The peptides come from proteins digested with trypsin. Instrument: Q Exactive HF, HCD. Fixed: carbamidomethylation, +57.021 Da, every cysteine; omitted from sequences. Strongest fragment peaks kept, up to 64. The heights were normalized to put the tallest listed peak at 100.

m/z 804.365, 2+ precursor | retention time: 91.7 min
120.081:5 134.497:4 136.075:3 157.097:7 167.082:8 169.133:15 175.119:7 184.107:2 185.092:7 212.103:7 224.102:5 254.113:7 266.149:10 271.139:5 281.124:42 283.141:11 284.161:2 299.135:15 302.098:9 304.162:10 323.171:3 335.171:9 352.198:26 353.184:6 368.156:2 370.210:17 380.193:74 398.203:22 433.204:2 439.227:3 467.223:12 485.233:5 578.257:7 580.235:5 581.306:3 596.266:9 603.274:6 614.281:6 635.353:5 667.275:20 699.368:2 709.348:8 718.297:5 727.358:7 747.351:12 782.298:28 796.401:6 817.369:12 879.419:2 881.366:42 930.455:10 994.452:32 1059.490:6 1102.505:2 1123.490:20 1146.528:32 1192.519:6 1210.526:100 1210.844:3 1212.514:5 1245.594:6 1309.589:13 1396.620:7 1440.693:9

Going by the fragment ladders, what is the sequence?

The precursor sits at m/z 804.365 with charge 2+, so the neutral mass is 1606.715 Da.

The y ions, taken from the C-terminus, build up from water plus a proton (19.018):
y1 175.119: +156.101 = R
y2 304.162: +129.043 = E
y3 433.204: +129.042 = E
y4 580.235: +147.031 = M(+15.99)
y5 667.275: +87.040 = S
y6 782.298: +115.023 = D
y7 881.366: +99.068 = V
y8 994.452: +113.086 = L/I
y9 1123.490: +129.038 = E
y10 1210.526: +87.036 = S
y11 1309.589: +99.063 = V
y12 1396.620: +87.031 = S
Last y ion to whole peptide (MH+): 211.10 = a gap that could be N + P

b ions read from the N-terminal end; the starting point is a proton (1.007):
b(n) 212.103: +211.096 = a gap that could be N + P
b(n) 299.135: +87.032 = S
b(n) 398.203: +99.068 = V
b(n) 485.233: +87.030 = S
b(n) 614.281: +129.048 = E
b(n) 727.358: +113.077 = L/I

These steps get as far as <gap 211.096>SVSELVDSM[Oxidation]EER, leaving the gaps open. L stands for leucine or isoleucine, which have the same mass.

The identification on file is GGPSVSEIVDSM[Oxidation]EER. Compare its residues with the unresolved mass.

211.096 Da is GGP, whose residues add up to 211.096.
Its calculated mass is 1606.714 Da, and the precursor gives 1606.715.

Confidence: 99%
Assigned peaks:
- 175.12: y1
- 304.16: y2
- 433.20: y3
- 580.24: y4
- 667.28: y5
- 782.30: y6
- 881.37: y7
- 994.45: y8
- 1123.49: y9
- 1210.53: y10
- 1309.59: y11
- 1396.62: y12
- 747.35: y13++
- 212.10: b3
- 299.14: b4
- 398.20: b5
- 485.23: b6
- 614.28: b7
- 727.36: b8
- 603.27: y5-CH4SO
- 718.30: y6-CH4SO
- 817.37: y7-CH4SO
- 930.46: y8-CH4SO
- 1059.49: y9-CH4SO
- 1146.53: y10-CH4SO
- 1192.52: y10-H2O
- 1245.59: y11-CH4SO
- 281.12: b4-H2O
- 380.19: b5-H2O
- 467.22: b6-H2O
- 596.27: b7-H2O
- 709.35: b8-H2O
- 184.11: a3
- 271.14: a4
- 370.21: a5
- 699.37: a8
- 157.10: int PS-CO
- 167.08: int PS-H2O
- 185.09: int PS
- 266.15: int PSV-H2O
- 284.16: int PSV